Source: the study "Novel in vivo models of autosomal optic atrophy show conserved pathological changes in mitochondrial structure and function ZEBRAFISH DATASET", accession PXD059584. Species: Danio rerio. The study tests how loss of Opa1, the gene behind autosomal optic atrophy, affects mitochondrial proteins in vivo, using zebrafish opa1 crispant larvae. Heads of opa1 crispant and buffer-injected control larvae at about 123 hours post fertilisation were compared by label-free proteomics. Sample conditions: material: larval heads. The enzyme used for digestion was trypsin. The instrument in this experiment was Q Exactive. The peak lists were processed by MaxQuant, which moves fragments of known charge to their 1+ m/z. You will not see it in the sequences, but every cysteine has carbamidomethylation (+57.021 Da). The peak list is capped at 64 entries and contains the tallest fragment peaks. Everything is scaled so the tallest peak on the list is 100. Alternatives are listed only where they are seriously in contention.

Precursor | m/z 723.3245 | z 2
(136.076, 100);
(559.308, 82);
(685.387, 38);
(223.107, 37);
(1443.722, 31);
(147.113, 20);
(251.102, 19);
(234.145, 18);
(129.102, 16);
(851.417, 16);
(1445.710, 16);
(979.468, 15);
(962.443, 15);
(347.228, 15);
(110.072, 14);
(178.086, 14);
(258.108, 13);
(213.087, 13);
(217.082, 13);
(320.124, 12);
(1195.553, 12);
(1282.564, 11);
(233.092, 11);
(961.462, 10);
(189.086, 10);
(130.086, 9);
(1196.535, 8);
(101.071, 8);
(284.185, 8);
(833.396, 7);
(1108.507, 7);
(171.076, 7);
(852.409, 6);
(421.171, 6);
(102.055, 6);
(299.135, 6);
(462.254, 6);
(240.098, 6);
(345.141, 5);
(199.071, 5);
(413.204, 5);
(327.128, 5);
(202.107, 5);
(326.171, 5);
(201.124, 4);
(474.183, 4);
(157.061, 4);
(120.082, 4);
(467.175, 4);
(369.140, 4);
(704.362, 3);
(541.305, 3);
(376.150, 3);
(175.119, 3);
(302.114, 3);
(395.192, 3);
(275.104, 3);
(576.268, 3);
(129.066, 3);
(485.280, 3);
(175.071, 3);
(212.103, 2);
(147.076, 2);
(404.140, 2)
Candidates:
* YSSEQEYPDLSK 0.99
Explained intensity: 75%; Cleavages seen: 10 of 11; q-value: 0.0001; Measured neutral mass: 1444.634 Da; Order not fixed by the main ion series: E6-Y7
Peak annotations:
m/z 101.071: immonium Q
m/z 102.055: immonium E
m/z 129.102: y1-H2O
m/z 130.086: y1-NH3
m/z 136.076: immonium Y
m/z 147.076: SS-CO internal
m/z 147.113: y1
m/z 157.061: SS-H2O internal
m/z 175.071: SS internal
m/z 189.086: SE-CO internal
m/z 199.071: SE-H2O internal
m/z 201.124: LS internal
m/z 213.087: PD internal
m/z 217.082: SE internal
m/z 223.107: a2
m/z 233.092: b2-H2O
m/z 234.145: y2
m/z 240.098: EQ-H2O internal
m/z 251.102: b2
m/z 258.108: EQ internal
m/z 320.124: b3-H2O
m/z 326.171: PDL internal
m/z 327.128: SEQ-H2O internal
m/z 345.141: SEQ internal
m/z 347.228: y3
m/z 376.150: YPD internal
m/z 413.204: PDLS internal
m/z 421.171: QEY internal
m/z 462.254: y4
m/z 467.175: b4
m/z 474.183: SEQE internal
m/z 541.305: y5-H2O
m/z 559.308: y5
m/z 704.362: y6-H2O
m/z 833.396: y7-H2O
m/z 851.417: y7
m/z 961.462: y8-H2O
m/z 962.443: y8-NH3
m/z 979.468: y8
m/z 1108.507: y9
m/z 1195.553: y10
m/z 1282.564: y11